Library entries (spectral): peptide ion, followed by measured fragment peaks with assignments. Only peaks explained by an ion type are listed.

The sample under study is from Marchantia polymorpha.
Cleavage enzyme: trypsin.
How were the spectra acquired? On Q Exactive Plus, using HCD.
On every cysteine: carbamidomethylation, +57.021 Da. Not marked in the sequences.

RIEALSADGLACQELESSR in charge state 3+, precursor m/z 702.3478
101.071 5 Imm-Q
133.043 18 Imm-C(cam)
143.117 6 GL-CO internal
171.112 4 GL internal
175.118 13 y1
201.123 4 LS internal
204.080 3 AC-CO internal
215.138 3 IE-CO internal
232.074 10 AC internal
243.133 3 IE internal
244.092 6 ADG internal
258.107 5 QE internal
262.150 10 y2
274.102 8 SAD internal
289.095 12 CQ internal
326.692 3 b6-H2O²⁺
331.123 5 SADG internal
349.181 35 y3
362.210 8 b7-H2O²⁺
399.233 5 b3
415.702 8 y7-H2O²⁺
418.137 7 CQE internal
428.728 7 b8²⁺
457.239 14 b9²⁺
460.213 3 y4-H2O
470.271 7 b4
478.224 30 y4
495.717 5 y8-H2O²⁺
496.210 8 y8-NH3²⁺
504.722 15 y8²⁺
513.783 6 b10²⁺
549.302 5 b11²⁺
555.361 3 a5
583.354 26 b5
591.307 36 y5
652.379 7 b6-H2O
670.387 14 b6
720.349 37 y6
741.424 10 b7
757.865 4 b14²⁺
830.404 5 y7-H2O
831.382 13 y7-NH3
848.408 37 y7
856.449 21 b8
913.470 100 b9
991.412 8 y8-NH3
998.561 12 a10
1008.436 57 y8
1026.554 27 b10
1062.458 4 y9-NH3
1069.591 8 a11
1079.469 49 y9
1097.592 32 b11
1257.622 5 b12
Certainty: firm

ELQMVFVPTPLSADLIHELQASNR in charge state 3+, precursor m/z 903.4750
101.071 15 Imm-Q
120.081 8 Imm-F
171.112 3 PT-CO internal
175.119 3 y1
197.128 4 VP internal
199.107 6 PT internal
215.139 6 a2
219.149 6 VF-CO internal
225.123 6 b2-H2O
229.119 3 DL internal
231.116 4 MV internal
242.149 5 LQ internal
243.133 4 b2
247.144 8 VF internal
260.106 5 QM internal
298.177 3 VPT internal
353.181 29 b3-H2O
359.174 6 QMV internal
371.191 33 b3
376.191 4 y3
378.183 7 MVF internal
409.246 4 PTPL internal
447.229 5 y4
484.223 11 b4-H2O
502.233 12 b4
573.308 4 a5
575.289 4 y5
583.288 8 b5-H2O
601.300 9 b5
688.375 6 y6
727.374 4 y13²⁺
730.360 3 b6-H2O
748.369 7 b6
817.413 9 y7
832.440 55 y15²⁺
882.961 5 y16²⁺
922.484 12 y17-H2O²⁺
931.490 100 y17²⁺
954.472 18 y8
981.025 21 y18²⁺
1054.559 17 y19²⁺
1067.556 7 y9
1104.093 5 y20²⁺
1169.602 3 y21²⁺
1180.634 4 y10
1295.672 5 y11
1366.709 5 y12
1453.745 5 y13
1663.859 9 y15
1861.979 5 y17
Certainty: firm

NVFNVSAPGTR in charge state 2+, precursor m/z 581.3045
120.081 21 Imm-F
127.086 7 PG-CO internal
141.102 8 AP-CO internal
155.081 3 PG internal
159.113 2 VS-CO internal
169.097 12 AP internal
175.118 6 y1
186.123 100 a2
187.108 2 VS internal
214.118 48 b2
234.123 2 FN-CO internal
262.118 18 FN internal
316.163 2 y3-NH3
333.189 2 y3
343.175 3 b3-H2O
344.160 2 b3-NH3
361.186 18 b3
413.217 7 y4-NH3
430.241 22 y4
458.203 3 b4-NH3
475.228 7 b4
501.277 14 y5
557.271 2 b5-NH3
574.294 6 b5
588.308 67 y6
687.376 26 y7
784.399 3 y8-NH3
801.418 43 y8
812.390 2 b8-NH3
930.468 1 y9-H2O
931.459 8 y9-NH3
948.486 74 y9
Certainty: firm

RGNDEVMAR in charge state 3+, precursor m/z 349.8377
102.055 37 Imm-E
104.053 9 Imm-M
112.087 6 Imm-R-NH3
157.108 4 y1-H2O
158.092 10 y1-NH3
175.090 6 MA-CO internal
175.119 48 y1
189.102 3 y3²⁺
197.102 3 b2-NH3
203.084 4 MA internal
203.121 5 VM-CO internal
214.129 4 b2
229.130 12 y2-NH3
231.116 2 VM internal
245.076 3 DE internal
246.155 36 y2
300.178 5 a3
328.171 21 b3
360.169 8 y3-NH3
377.196 95 y3
426.172 12 b4-NH3
443.199 100 b4
476.264 48 y4
544.248 19 a5
555.216 5 b5-NH3
572.241 72 b5
671.314 5 b6
Certainty: firm

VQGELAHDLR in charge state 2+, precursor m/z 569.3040
101.071 8 Imm-Q
102.055 7 Imm-E
110.071 12 Imm-H
112.087 4 Imm-R-NH3
175.119 17 y1
186.087 5 QG internal
200.138 3 a2
211.107 18 b2-NH3
228.134 30 b2
285.155 6 b3
288.203 65 y2
306.167 4 y5²⁺
315.130 5 QGE internal
362.709 4 y6²⁺
403.229 7 y3
414.198 5 b4
455.736 7 y8²⁺
510.764 14 y9-H2O²⁺
511.258 37 y9-NH3²⁺
519.771 13 y9²⁺
540.289 15 y4
611.325 24 y5
724.411 24 y6
850.399 6 b8
853.449 9 y7
910.471 100 y8
1021.511 5 y9-NH3
Certainty: firm

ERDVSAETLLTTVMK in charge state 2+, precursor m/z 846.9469
104.053 13 Imm-M
129.102 61 y1-H2O
130.086 24 y1-NH3
147.112 57 y1
197.128 17 TL-H2O internal
215.139 14 TL internal
278.153 90 y2
377.221 27 y3
401.178 13 b3
478.269 25 y4
492.242 30 b9-H2O²⁺
501.247 30 b9²⁺
557.789 45 b10²⁺
579.315 27 y5
599.306 29 b11-H2O²⁺
608.316 18 b11²⁺
649.831 50 b12-H2O²⁺
692.401 13 y6
699.362 23 b13-H2O²⁺
782.422 45 y14²⁺
787.353 15 b7
837.940 100 p-H2O²⁺
888.401 18 b8
1001.490 45 b9
1114.576 35 b10
1215.621 19 b11
1298.657 25 b12-H2O
1316.658 35 b12
1387.738 19 a13
1415.733 52 b13
1546.778 31 b14
Certainty: firm